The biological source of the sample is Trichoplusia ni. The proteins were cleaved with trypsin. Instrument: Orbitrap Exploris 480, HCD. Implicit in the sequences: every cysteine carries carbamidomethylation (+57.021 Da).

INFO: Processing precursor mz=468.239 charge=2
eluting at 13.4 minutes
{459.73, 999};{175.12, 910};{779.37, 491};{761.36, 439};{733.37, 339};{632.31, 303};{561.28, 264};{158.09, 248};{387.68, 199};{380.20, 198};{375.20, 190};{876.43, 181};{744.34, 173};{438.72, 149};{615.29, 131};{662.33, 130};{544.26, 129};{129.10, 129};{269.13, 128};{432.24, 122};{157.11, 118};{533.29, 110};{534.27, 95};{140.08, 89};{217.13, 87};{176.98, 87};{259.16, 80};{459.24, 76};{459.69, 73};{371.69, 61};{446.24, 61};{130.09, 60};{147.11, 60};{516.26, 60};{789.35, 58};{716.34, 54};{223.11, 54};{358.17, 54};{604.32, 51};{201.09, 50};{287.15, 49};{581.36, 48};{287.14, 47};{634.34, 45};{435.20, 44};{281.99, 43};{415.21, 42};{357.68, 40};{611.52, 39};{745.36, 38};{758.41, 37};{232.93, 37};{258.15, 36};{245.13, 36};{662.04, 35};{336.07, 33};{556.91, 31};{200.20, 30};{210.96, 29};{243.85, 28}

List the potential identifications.
RFQEAER (strong)

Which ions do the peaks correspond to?
459.73  p-NH3++
175.12  y_1
779.37  y_6
761.36  b_6
733.37  a_6
632.31  b_5
561.28  b_4
158.09  y_1-NH3
375.20  y_3
744.34  b_6-NH3
615.29  b_5-NH3
544.26  b_4-NH3
432.24  b_3
157.11  y_1-H2O
533.29  a_4
459.24  p-H2O++
358.17  y_3-NH3
604.32  a_5
201.09  internal-EA
287.15  b_2-NH3
287.14  y_2-NH3
415.21  b_3-NH3